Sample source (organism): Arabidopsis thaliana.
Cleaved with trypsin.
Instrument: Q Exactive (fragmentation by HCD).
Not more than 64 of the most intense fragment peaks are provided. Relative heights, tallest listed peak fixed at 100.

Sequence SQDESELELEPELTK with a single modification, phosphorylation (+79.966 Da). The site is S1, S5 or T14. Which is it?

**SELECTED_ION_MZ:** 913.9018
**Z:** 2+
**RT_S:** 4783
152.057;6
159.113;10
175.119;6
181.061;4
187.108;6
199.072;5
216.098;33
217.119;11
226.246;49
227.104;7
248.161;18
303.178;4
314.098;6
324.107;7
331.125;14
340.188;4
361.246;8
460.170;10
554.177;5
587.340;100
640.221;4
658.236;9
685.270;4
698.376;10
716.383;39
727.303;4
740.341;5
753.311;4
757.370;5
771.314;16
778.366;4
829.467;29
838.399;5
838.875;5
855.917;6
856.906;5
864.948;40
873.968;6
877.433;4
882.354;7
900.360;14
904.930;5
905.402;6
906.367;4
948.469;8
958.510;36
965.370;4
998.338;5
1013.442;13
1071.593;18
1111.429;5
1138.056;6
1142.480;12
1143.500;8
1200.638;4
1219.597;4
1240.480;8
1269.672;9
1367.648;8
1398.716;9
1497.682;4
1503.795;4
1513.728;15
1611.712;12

The site that agrees with b2 at 216.098, b3 at 331.125 and y13 at 1611.712 is S5 and not S1. On the basis of y5 at 587.340, y6 at 716.383 and y8 at 958.510, the site that fits is S5, not T14. The peptide is SQDES(ph)ELELEPELTK; the site is S5.

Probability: 99%
Interpreted peaks: b2-NH3 (199.07), b2 (216.10), internal EP (227.10), y2 (248.16), b3-NH3 (314.10), b3 (331.13), internal LEP (340.19), y3 (361.25), b4 (460.17), y5 (587.34), b6-H3PO4 (658.24), y6-H2O (698.38), y6 (716.38), y13-H3PO4²⁺ (757.37), b7-H3PO4 (771.31), y7 (829.47), b8-H3PO4 (900.36), y8 (958.51), b8 (998.34), b9-H3PO4 (1013.44), y9 (1071.59), b9 (1111.43), b10-H3PO4 (1142.48), y10 (1200.64), y11-H3PO4 (1269.67), y11 (1367.65), y12-H3PO4 (1398.72), y13-H3PO4 (1513.73), y13 (1611.71)